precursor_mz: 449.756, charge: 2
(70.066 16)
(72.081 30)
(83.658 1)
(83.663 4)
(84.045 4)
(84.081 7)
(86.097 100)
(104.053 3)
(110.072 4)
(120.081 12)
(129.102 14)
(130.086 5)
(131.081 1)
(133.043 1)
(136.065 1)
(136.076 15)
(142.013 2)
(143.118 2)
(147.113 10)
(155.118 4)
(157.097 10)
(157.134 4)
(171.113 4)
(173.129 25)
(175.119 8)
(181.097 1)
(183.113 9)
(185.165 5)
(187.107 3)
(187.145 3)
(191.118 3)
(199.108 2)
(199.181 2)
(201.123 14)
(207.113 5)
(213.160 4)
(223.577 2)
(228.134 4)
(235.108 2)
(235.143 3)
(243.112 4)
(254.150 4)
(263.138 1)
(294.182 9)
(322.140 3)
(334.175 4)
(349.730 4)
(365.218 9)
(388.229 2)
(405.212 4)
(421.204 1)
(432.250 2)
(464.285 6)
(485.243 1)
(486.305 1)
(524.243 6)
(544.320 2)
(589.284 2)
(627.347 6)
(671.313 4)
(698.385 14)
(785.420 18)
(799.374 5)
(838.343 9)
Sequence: LSAYVAFK [0.99]
Modifications: none | Formula: C44H67N9O11 | Bond coverage: 7 of 7 | Precursor neutral mass: 897.497 Da | Order taken from the database: none
Peak labels: 72.081 [immonium V]; 84.081 [immonium K-NH3]; 86.097 [immonium L/I]; 120.081 [immonium F]; 129.102 [y1-H2O]; 130.086 [y1-NH3]; 136.076 [immonium Y]; 143.118 [int. VA-CO]; 147.113 [y1]; 171.113 [int. VA]; 173.129 [a2]; 183.113 [b2-H2O]; 201.123 [b2]; 207.113 [int. AY-CO]; 235.108 [int. AY]; 235.143 [int. YV-CO]; 254.150 [b3-H2O]; 263.138 [int. YV]; 294.182 [y2]; 322.140 [int. SAY]; 334.175 [int. AYV]; 365.218 [y3]; 405.212 [int. AYVA]; 421.204 [int. SAYV]; 464.285 [y4]; 627.347 [y5]; 698.385 [y6]; 785.420 [y7]

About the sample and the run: The sample derives from Arabidopsis thaliana. The sample: strain: Col-0; material: root; treatment: biotin 150 µM, 1 h; extract: streptavidin pull-down of biotinylated proteins. The proteins had been digested by trypsin. Data were collected on Q Exactive HF. Fragment peaks have been charge-reduced to 1+ wherever their charge could be determined.